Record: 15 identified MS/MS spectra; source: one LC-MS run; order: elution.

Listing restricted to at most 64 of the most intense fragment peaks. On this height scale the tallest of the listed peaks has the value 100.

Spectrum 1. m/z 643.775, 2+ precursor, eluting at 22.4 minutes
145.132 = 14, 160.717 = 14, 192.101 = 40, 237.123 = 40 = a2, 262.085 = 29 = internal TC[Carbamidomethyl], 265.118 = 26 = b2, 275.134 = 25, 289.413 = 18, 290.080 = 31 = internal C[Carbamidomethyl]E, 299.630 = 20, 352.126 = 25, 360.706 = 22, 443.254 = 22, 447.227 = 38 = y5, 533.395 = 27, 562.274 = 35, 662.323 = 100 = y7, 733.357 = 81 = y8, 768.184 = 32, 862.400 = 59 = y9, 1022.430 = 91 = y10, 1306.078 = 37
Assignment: YTC[Carbamidomethyl]EATNGSGAR [probable]
Bond coverage: 5 of 11 | Organism: Homo sapiens

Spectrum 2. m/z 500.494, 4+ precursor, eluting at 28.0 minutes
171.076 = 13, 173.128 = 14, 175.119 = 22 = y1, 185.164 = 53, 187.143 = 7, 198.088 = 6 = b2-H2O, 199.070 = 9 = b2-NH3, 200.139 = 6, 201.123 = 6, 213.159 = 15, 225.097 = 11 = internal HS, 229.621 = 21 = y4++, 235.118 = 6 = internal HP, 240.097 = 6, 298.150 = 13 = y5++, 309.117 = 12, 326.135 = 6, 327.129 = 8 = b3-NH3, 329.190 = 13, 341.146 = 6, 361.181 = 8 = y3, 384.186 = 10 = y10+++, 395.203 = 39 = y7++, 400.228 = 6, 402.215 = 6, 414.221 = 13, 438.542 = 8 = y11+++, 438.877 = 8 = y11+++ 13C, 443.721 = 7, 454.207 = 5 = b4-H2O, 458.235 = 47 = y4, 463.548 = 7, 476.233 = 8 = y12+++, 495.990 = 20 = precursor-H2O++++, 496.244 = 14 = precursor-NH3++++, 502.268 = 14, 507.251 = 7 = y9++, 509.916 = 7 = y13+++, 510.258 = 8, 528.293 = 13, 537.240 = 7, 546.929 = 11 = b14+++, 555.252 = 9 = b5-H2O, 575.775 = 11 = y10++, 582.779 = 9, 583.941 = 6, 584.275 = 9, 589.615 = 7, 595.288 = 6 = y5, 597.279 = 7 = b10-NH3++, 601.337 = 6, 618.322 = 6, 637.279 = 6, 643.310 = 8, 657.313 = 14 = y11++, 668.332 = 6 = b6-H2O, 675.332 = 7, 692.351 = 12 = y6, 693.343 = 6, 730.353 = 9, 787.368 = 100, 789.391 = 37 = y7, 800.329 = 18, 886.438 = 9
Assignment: QSQQTLYHSHPPHPADR [confident]
Bond coverage: 11 of 16 | Organism: Homo sapiens

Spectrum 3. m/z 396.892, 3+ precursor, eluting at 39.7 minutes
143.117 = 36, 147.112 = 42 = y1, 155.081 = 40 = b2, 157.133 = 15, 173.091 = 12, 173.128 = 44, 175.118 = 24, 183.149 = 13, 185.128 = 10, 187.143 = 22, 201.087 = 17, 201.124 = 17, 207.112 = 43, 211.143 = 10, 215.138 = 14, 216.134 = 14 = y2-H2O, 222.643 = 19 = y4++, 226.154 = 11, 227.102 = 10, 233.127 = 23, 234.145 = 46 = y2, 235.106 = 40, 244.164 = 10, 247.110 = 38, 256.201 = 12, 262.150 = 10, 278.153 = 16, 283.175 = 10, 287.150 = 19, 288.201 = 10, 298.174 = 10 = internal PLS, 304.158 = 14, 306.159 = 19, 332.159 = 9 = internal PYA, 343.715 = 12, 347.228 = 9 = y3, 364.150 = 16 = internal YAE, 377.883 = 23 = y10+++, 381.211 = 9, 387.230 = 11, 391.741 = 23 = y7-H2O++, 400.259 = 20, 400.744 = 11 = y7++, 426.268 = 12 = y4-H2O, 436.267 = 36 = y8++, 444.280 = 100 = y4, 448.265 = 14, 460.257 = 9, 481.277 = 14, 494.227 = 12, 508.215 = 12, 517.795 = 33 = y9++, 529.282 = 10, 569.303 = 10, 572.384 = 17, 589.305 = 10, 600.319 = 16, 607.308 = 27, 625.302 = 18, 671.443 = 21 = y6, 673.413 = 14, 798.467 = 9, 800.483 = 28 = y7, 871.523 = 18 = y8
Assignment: GPYAEVKPLSK [confident]
Bond coverage: 9 of 10 | Organism: Homo sapiens

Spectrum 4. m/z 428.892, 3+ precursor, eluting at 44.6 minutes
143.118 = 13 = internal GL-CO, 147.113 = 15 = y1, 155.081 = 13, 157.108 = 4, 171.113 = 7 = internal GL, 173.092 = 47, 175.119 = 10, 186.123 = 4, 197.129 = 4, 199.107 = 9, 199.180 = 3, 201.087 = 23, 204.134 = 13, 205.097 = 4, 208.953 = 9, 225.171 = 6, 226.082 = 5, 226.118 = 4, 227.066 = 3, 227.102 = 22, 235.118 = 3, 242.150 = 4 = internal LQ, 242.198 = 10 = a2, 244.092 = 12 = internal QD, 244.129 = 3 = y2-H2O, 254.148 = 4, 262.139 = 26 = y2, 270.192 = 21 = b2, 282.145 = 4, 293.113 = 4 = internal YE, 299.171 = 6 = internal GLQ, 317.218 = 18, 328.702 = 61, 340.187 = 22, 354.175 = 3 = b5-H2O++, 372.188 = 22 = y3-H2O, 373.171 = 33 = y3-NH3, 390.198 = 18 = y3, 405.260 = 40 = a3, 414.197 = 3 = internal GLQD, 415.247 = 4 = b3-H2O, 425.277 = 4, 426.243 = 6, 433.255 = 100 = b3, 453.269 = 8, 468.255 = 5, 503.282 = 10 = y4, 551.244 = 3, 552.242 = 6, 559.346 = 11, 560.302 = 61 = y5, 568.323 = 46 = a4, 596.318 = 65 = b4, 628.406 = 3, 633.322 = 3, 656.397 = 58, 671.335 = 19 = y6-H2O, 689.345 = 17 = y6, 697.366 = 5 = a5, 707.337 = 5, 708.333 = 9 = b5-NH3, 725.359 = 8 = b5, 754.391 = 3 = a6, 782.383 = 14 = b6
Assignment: RLYYEGLQDK [confident]
Bond coverage: 8 of 9 | Organism: Homo sapiens

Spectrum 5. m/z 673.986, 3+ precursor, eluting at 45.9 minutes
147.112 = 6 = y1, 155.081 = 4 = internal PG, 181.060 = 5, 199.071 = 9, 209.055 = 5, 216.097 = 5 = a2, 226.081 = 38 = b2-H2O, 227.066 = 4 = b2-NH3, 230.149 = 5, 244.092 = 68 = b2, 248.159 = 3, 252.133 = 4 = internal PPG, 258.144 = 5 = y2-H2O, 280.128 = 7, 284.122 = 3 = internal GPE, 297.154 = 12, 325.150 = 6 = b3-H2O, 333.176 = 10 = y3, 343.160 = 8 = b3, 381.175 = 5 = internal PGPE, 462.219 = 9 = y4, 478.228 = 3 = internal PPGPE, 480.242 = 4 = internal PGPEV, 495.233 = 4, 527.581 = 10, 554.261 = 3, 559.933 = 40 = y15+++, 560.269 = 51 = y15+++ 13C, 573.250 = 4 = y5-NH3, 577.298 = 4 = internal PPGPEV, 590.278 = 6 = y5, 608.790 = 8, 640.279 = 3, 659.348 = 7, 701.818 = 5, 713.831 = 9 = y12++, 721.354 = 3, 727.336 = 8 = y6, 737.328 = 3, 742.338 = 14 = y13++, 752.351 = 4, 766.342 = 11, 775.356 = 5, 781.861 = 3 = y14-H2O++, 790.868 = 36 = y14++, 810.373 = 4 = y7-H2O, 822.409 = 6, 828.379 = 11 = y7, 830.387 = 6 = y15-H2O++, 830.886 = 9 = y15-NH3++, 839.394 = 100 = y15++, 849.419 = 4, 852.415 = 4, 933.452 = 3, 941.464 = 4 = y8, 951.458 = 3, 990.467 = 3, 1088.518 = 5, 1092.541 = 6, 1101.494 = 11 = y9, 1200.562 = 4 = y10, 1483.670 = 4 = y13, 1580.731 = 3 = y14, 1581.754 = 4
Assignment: ENVPPGPEVC[Carbamidomethyl]ITHQEGEK [confident]
Bond coverage: 14 of 17 | Organism: Homo sapiens

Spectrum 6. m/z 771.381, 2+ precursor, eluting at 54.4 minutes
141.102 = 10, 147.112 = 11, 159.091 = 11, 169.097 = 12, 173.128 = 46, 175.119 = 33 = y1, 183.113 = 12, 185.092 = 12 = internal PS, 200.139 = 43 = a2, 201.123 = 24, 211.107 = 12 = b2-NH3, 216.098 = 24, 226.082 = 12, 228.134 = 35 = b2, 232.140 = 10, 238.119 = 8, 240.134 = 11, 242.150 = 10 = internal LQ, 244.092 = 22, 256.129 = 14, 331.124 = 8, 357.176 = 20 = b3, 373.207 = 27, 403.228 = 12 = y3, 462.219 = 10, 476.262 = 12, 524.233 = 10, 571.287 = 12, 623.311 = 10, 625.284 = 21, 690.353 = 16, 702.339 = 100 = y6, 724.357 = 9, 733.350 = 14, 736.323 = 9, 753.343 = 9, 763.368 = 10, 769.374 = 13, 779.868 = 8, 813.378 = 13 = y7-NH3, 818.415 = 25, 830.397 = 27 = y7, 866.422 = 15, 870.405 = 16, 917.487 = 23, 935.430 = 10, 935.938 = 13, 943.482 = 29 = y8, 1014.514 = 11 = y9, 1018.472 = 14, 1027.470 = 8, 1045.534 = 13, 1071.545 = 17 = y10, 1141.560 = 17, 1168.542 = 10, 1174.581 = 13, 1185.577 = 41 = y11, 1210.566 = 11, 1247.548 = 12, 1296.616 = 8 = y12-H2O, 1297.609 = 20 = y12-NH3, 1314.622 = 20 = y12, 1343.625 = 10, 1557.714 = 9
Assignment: NLENGALQPSDLDR [confident]
Bond coverage: 9 of 13 | Organism: Homo sapiens
Likely co-fragmented peptide: NESGTWIQYGEEK (2+), giving 147.112 (y1) | 244.092 (b2) | 331.124 (b3) | 462.219 (y4) | 625.284 (y5) | 753.343 (y6) | 866.422 (y7) | 1210.566 (y10)

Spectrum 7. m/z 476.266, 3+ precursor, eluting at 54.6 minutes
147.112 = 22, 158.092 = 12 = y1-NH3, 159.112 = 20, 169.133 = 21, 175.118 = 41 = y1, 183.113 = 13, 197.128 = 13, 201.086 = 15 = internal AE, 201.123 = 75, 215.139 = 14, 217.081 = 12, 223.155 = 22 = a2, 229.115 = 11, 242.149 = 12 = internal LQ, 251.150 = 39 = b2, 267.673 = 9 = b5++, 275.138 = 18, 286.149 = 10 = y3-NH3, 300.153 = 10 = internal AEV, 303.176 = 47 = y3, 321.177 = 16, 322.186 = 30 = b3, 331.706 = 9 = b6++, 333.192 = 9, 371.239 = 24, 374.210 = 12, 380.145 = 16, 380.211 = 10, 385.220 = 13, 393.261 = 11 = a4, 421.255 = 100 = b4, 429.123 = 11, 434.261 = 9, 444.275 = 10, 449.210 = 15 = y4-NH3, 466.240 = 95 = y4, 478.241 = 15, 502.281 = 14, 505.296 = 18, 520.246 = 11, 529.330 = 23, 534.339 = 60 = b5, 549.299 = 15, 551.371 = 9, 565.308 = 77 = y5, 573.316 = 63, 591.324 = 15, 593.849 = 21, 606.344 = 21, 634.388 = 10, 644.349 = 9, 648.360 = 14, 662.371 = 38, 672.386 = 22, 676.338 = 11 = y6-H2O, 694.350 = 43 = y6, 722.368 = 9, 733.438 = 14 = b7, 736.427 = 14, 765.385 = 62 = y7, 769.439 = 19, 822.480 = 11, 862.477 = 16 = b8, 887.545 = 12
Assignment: HIAVLQAEVYGAR [confident]
Bond coverage: 10 of 12 | Organism: Homo sapiens

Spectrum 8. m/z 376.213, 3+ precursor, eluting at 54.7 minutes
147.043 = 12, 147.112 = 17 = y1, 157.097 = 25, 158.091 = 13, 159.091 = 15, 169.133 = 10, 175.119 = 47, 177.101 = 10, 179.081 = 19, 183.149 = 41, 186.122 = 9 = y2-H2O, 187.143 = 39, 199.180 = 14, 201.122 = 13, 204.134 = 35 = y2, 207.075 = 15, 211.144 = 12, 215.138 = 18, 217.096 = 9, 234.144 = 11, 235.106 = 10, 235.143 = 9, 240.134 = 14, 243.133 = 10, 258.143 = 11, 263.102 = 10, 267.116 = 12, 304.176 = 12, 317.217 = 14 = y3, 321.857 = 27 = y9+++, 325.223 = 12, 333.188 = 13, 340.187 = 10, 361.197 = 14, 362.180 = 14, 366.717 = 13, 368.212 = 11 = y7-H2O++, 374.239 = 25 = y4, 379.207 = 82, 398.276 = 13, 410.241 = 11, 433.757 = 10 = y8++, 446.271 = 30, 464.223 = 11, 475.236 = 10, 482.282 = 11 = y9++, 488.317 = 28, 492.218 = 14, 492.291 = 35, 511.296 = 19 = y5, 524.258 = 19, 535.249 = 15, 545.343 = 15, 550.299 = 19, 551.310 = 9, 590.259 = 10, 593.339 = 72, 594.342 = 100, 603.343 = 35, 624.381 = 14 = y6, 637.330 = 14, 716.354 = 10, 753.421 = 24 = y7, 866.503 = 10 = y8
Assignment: YPIELHGIGK [probable]
Bond coverage: 9 of 9 | Organism: Homo sapiens

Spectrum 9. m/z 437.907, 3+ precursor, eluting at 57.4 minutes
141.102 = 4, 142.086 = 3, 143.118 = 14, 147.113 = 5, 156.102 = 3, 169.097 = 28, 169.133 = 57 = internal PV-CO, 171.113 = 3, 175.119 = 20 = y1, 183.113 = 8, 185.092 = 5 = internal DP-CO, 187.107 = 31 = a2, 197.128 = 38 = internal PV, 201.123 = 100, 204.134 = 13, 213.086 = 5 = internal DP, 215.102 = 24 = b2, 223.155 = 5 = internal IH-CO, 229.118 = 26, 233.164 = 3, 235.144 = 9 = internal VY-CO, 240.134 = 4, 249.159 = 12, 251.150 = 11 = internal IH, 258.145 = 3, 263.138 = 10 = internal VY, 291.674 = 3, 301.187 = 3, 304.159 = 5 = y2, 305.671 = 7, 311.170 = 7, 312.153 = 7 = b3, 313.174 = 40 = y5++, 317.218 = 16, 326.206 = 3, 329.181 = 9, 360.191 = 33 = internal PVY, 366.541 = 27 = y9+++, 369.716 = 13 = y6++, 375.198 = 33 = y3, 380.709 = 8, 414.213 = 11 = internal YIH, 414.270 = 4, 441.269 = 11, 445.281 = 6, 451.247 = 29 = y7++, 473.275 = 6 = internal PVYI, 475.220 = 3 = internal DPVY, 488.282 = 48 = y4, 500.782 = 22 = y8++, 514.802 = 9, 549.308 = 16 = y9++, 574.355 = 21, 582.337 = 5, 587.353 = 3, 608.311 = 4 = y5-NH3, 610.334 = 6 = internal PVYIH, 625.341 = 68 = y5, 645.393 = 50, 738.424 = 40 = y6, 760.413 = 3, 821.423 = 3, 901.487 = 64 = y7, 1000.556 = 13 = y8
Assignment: VDPVYIHLAER [confident]
Bond coverage: 9 of 10 | Organism: Homo sapiens

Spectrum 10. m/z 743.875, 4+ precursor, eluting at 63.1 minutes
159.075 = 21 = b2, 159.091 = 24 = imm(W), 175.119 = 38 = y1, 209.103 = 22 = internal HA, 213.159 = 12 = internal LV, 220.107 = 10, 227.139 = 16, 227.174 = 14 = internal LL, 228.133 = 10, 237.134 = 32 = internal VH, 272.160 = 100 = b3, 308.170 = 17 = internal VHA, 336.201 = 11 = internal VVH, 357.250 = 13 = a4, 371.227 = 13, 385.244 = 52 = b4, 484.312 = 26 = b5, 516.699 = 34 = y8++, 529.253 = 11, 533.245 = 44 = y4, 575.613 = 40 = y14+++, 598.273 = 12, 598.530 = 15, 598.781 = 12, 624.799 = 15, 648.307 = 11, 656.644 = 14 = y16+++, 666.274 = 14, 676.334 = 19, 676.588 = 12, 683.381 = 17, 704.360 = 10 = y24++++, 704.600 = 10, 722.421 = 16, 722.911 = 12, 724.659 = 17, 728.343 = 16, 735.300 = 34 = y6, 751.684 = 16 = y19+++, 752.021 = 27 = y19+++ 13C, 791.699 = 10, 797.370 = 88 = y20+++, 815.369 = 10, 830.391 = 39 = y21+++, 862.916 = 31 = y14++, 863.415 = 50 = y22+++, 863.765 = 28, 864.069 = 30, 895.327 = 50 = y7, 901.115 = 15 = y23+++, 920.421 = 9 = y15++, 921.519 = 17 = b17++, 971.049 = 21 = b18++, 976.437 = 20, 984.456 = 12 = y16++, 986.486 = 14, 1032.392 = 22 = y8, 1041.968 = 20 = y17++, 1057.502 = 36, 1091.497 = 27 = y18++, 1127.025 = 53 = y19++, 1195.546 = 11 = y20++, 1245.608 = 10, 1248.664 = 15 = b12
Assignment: SALLVVHAVDQDQRPVLVHC[Carbamidomethyl]SDGWDR [confident]
Bond coverage: 17 of 25 | Organism: Homo sapiens

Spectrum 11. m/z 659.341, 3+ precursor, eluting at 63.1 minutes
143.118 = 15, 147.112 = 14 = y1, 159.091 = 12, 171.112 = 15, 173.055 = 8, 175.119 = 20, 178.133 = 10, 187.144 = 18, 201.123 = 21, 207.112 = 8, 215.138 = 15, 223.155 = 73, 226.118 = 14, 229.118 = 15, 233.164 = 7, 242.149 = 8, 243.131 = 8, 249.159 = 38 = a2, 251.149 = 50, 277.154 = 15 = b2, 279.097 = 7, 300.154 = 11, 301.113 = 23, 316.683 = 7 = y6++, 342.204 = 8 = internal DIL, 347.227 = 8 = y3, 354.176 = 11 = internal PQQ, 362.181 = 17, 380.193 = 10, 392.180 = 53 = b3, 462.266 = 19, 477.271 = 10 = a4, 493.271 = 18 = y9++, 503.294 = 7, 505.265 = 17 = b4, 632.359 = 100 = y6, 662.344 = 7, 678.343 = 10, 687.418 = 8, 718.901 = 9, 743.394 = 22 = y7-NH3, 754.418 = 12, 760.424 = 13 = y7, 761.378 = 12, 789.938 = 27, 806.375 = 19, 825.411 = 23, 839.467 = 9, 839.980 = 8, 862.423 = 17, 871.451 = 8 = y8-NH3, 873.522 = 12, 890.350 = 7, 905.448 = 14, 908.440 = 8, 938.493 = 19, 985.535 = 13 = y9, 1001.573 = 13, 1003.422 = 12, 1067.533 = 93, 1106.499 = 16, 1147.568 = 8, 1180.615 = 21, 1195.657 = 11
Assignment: IYDILSDNGPQQPSTTVK [probable]
Bond coverage: 8 of 17 | Organism: Homo sapiens

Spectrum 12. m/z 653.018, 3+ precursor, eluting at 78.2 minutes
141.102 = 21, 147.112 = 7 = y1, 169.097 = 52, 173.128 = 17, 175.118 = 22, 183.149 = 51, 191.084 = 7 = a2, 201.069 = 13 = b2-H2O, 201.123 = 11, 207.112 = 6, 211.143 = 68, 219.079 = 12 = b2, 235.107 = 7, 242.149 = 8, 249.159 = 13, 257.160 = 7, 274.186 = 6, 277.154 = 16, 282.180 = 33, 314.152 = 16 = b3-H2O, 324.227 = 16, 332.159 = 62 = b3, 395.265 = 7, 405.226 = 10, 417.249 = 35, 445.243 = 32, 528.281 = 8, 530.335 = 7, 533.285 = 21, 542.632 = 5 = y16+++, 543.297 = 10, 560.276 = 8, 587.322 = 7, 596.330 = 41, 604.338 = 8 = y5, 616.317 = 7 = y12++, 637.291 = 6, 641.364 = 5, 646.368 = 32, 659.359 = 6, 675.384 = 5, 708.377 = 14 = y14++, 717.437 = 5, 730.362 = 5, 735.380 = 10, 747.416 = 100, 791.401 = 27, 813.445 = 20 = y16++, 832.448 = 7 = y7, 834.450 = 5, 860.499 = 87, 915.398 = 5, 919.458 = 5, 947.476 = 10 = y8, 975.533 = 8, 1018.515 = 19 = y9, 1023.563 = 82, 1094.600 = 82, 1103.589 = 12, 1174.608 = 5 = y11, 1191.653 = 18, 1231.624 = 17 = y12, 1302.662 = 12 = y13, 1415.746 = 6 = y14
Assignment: MSLPLLAGGVADDINTNKK [confident]
Bond coverage: 11 of 18 | Organism: Homo sapiens

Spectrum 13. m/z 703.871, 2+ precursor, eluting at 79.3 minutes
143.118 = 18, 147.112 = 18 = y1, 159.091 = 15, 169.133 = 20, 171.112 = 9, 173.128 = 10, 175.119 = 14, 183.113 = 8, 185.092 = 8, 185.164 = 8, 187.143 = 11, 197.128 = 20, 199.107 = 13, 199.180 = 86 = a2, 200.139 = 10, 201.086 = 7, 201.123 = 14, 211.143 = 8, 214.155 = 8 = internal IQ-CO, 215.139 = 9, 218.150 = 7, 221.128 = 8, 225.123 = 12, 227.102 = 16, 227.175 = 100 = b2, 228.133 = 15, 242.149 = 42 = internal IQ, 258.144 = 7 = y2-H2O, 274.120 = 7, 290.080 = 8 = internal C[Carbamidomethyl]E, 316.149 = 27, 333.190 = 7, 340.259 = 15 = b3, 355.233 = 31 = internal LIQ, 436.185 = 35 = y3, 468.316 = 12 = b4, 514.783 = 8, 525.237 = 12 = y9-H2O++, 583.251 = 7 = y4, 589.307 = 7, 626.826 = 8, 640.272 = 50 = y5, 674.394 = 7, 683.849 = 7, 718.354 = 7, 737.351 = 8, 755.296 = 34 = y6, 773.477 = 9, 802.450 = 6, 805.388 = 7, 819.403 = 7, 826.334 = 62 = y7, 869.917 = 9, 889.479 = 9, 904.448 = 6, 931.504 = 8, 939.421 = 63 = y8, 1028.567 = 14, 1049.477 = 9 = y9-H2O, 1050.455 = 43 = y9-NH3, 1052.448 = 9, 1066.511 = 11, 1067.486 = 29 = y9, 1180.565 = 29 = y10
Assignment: LLIQLADGFC[Carbamidomethyl]EK [confident]
Bond coverage: 9 of 11 | Organism: Homo sapiens

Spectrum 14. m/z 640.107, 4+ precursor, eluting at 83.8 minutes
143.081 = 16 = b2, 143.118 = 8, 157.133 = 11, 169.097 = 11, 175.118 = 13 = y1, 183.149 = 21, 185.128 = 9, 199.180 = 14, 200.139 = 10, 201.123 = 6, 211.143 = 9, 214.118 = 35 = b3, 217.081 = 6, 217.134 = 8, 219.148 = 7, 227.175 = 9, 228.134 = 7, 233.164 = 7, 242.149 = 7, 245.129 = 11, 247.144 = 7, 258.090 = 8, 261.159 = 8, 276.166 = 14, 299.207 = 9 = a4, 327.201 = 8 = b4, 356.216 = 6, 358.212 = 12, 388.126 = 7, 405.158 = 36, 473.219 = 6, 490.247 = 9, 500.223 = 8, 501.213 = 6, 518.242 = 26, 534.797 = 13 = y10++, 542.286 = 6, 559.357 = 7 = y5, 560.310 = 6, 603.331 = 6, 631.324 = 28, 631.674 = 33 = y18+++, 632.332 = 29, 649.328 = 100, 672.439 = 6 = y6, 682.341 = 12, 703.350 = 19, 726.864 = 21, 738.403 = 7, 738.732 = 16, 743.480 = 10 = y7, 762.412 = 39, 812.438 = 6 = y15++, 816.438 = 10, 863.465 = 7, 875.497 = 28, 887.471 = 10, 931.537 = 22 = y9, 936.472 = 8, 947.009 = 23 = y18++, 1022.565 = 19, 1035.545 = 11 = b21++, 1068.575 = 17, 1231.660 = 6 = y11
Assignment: AAALQPLPATHAALYHGMALALLSR [confident]
Bond coverage: 13 of 24 | Organism: Homo sapiens

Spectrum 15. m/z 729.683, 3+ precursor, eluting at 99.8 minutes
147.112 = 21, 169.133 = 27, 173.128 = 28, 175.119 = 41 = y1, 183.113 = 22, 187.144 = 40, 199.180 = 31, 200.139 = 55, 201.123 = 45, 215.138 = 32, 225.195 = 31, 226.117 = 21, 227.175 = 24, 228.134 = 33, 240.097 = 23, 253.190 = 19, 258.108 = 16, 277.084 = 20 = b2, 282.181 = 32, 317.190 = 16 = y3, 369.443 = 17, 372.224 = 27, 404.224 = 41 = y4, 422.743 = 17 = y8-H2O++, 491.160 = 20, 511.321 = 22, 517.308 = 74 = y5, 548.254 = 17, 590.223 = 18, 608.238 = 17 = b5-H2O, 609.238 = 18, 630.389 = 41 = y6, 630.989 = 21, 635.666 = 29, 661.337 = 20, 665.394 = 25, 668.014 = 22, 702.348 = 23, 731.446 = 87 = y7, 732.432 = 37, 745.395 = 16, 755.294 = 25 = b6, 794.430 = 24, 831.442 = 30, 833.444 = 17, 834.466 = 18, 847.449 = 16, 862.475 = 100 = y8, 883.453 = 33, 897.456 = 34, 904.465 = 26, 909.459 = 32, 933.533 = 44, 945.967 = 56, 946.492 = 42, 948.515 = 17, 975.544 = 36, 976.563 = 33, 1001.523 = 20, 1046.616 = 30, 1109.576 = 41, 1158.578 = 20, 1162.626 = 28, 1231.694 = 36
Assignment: EM[Oxidation]YSVEEAEQLMTLISAAR [confident]
Bond coverage: 9 of 18 | Organism: Homo sapiens

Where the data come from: Organism(s): Homo sapiens. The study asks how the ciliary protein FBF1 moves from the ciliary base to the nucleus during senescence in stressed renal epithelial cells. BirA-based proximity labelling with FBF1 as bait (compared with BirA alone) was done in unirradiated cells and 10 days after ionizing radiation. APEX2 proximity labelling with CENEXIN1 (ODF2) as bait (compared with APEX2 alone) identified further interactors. Recorded for this sample: strain: RPTEC/TERT1; material: renal proximal tubular epithelial cells; genotype: APEX2 only; extract: streptavidin enrichment of biotinylated proteins. Proteolytic enzyme: trypsin. Recorded on Q Exactive.